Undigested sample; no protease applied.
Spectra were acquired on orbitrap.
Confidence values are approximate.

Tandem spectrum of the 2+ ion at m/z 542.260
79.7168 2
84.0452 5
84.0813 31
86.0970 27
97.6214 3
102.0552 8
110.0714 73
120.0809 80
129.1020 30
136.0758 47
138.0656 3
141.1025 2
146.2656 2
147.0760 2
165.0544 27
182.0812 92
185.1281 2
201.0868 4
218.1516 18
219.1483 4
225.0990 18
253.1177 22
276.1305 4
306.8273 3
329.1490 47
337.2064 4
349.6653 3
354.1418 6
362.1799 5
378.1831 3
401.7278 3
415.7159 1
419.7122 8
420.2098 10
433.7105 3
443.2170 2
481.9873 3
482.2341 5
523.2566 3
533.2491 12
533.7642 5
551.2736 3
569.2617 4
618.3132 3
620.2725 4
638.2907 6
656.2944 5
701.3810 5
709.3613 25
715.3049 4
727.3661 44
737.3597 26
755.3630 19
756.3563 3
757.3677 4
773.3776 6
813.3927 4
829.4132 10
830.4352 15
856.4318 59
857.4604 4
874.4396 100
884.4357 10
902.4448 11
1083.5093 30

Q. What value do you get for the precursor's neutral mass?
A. Evaluating 2 × (m/z − 1.00728) gives 1082.505 Da.

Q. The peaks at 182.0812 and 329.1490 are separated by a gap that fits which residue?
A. It works out to 147.0678, which fits phenylalanine (F) (residue mass 147.0684).

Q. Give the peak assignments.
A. 182.0812 y1 +Y | 329.1490 y2 +F | 225.0990 b2 +HS | 354.1418 b3 +E | 482.2341 b4 +K | 569.2617 b5 +S | 656.2944 b6 +S | 755.3630 b7 +V | 378.1831 b7^2 | 902.4448 b8 +F | 276.1305 b5-H2O^2 | 638.2907 b6-H2O | 737.3597 b7-H2O | 884.4357 b8-H2O | 443.2170 b8-NH3^2 | 727.3661 a7 | 874.4396 a8 | 533.2491 precursor-H2O^2 | 1083.5093 precursor | 84.0452 immonium E-H2O | 84.0813 immonium K-NH3 | 102.0552 immonium E | 110.0714 immonium H | 120.0809 immonium F | 136.0758 immonium Y

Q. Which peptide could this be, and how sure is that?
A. HSEKSSVFY
Probability correct: 99%

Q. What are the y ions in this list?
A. y1 and y2.

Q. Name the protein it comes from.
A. Centrosome-associated protein ALMS1 (ALMS1, Q8TCU4), residues 957 to 965.

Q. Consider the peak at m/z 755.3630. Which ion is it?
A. m/z 755.3630 is b7: the first 7 residues (HSEKSSV), charge 1+.

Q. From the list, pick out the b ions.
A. b2, b3, b4, b5, b6, b7 and b8.